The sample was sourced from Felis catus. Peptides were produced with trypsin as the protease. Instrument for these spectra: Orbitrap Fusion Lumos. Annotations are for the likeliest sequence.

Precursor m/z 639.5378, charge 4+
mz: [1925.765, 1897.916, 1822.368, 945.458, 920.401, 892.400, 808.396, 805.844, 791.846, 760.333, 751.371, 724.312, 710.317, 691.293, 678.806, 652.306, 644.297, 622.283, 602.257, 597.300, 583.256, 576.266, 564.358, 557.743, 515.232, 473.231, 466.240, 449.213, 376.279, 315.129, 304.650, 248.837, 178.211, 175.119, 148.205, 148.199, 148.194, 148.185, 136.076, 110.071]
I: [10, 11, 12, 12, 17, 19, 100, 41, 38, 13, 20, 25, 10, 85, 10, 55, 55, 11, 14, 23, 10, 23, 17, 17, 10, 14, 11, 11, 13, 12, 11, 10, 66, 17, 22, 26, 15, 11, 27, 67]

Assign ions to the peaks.
175.119 -> y1 +R, 466.240 -> y3 +QY, 652.306 -> y5 +GE, 751.371 -> y6 +V, 808.396 -> y7 +G, 945.458 -> y8 +H, 473.231 -> y8++, 622.283 -> y15+++, 576.266 -> b3 +[TMT6plex]-C[Carbamidomethyl]AD, 691.293 -> b4 +D, 644.297 -> b9++, 724.312 -> b10++ +C[Carbamidomethyl], 805.844 -> b11++ +Y, 583.256 -> b12+++ +H, 602.257 -> b13+++ +G, 449.213 -> y3-NH3, 315.129 -> int GEQ, 110.071 -> immonium H, 136.076 -> immonium Y

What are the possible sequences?
[TMT6plex]-C[Carbamidomethyl]ADDVRPEDC[Carbamidomethyl]YHGVGEQYR
Match probability: 0.99

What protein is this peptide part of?
Macrophage stimulating 1 (MST1, A0ABI7ZL80), residues 375 to 393.

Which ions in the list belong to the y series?
y1, y3, y5, y6, y7, y8 and y15.

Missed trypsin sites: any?
No, none.